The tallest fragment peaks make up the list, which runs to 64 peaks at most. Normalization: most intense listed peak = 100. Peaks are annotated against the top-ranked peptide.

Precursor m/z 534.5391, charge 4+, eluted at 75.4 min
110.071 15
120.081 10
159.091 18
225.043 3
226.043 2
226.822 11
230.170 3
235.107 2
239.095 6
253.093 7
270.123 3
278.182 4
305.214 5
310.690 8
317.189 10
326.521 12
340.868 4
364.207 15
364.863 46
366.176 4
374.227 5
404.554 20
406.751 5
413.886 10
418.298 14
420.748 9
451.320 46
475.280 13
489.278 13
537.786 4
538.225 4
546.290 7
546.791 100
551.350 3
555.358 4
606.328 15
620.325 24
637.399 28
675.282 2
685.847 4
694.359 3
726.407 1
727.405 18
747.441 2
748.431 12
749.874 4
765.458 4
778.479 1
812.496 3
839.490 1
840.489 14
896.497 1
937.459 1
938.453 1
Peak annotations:
- 451.320: y1
- 637.399: y2
- 765.458: y3
- 896.497: y4
- 418.298: b1
- 555.358: b2
- 278.182: b2++
- 727.405: b4
- 364.207: b4++
- 840.489: b5
- 420.748: b5++
- 489.278: b6++
- 326.521: b6+++
- 546.791: b7++
- 364.863: b7+++
- 620.325: b8++
- 413.886: b8+++
- 685.847: b9++
- 749.874: b10++
- 310.690: y2-NH3++
- 748.431: y3-NH3
- 537.786: b7-H2O++
- 812.496: a5
- 253.093: internal HD
- 366.176: internal DLH
- 110.071: immonium H
- 120.081: immonium F
- 159.091: immonium W
- 305.214: tag ion
Putative peptide: [+304.2071]-LHGDLHDFMQWK[+304.2071], probability 0.99
Elemental formula: C86[13C]14H149N21[15N]4O24S
Monoisotopic mass: 2134.1279 Da
Mass error: -0.3 ppm
Intensity explained: 78%
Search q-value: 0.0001
Measured neutral mass: 2134.127 Da

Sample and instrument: Enzymatic digestion was performed using trypsin. Data acquired on Orbitrap Fusion Lumos.